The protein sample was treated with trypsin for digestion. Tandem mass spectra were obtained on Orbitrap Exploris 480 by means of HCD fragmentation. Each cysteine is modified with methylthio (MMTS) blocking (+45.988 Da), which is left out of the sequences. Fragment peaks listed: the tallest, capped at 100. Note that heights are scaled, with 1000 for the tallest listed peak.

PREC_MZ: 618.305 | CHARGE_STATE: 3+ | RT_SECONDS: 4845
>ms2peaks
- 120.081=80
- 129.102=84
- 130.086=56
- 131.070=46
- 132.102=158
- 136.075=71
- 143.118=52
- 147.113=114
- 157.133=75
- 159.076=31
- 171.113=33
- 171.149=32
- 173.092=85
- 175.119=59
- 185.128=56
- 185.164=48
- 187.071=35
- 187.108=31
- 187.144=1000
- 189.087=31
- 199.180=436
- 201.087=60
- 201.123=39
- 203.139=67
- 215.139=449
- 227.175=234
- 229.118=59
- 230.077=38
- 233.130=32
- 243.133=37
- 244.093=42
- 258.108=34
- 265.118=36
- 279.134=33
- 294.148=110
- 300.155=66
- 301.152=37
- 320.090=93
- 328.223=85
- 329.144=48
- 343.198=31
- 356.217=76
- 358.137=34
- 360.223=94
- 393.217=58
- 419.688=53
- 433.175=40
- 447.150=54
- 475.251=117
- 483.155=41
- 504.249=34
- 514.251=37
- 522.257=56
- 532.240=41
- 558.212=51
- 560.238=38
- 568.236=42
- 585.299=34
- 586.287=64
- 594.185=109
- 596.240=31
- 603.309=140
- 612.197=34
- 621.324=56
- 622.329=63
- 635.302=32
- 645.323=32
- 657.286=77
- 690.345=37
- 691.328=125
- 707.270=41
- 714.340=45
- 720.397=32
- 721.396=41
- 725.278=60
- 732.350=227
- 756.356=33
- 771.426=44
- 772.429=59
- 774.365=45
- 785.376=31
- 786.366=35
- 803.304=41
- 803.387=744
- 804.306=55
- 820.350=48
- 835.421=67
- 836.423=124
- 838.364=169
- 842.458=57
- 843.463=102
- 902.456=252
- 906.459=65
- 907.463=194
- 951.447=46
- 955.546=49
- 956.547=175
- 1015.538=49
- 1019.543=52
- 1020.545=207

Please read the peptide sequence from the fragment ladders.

Neutral precursor mass: 1851.893 Da, from m/z 618.305 at charge 3+.

From the C-terminus, the y series, with water plus one proton (19.018) as its origin:
y1 147.113: +128.095 = K
y3 360.223: +213.110 = perhaps G + R, or N + V (order unknown)
y4 475.251: +115.028 = D
y5 603.309: +128.058 = Q
y6 732.350: +129.041 = E
y7 803.387: +71.037 = A
y8 902.456: +99.069 = V
y9 1015.538: +113.082 = L/I
From the last y ion to the whole peptide (MH+): 837.36 = a gap, left open

From the N-terminus, the b series, with one proton (1.007) as its origin:
b2 227.175: +226.168 = perhaps L/I + L/I
b3 356.217: +129.042 = E
b(n) 691.328: +335.111 = a gap, left open
b(n) 838.364: +147.036 = M(+15.99)
b(n) 951.447: +113.083 = L/I

Result: (226.168 Da)E(335.111 Da)M(+15.99)LVAEQD(213.110 Da)K, incomplete where a mass is shown. L = Leu or Ile.

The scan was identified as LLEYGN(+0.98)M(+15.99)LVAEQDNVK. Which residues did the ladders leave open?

The gap of 226.168 is LL, calculated 226.168.
The gap of 335.111 is YGN(+0.98), calculated 335.112.
The gap of 213.110 is NV, calculated 213.111.
The whole peptide comes to 1851.892 Da, against 1851.893 measured.

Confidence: 95%
Marked peaks: {"129.10": "y1-H2O", "130.09": "y1-NH3", "136.08": "Imm-Y", "147.11": "y1", "199.18": "a2", "227.18": "b2", "300.16": "int VAE", "320.09": "int GN(+0.98)M(+15.99)", "328.22": "a3", "329.14": "int AEQ", "343.20": "y3-NH3", "356.22": "b3", "358.14": "int QDN", "360.22": "y3", "433.18": "int GN(+0.98)M(+15.99)L", "475.25": "y4", "483.16": "int YGN(+0.98)M(+15.99)", "585.30": "y5-H2O", "586.29": "y5-NH3", "603.31": "y5", "691.33": "b6", "714.34": "y6-H2O", "732.35": "y6", "774.37": "b7-CH4SO", "785.38": "y7-H2O", "786.37": "y7-NH3", "803.39": "y7", "820.35": "b7-H2O", "838.36": "b7", "902.46": "y8", "951.45": "b8", "1015.54": "y9"}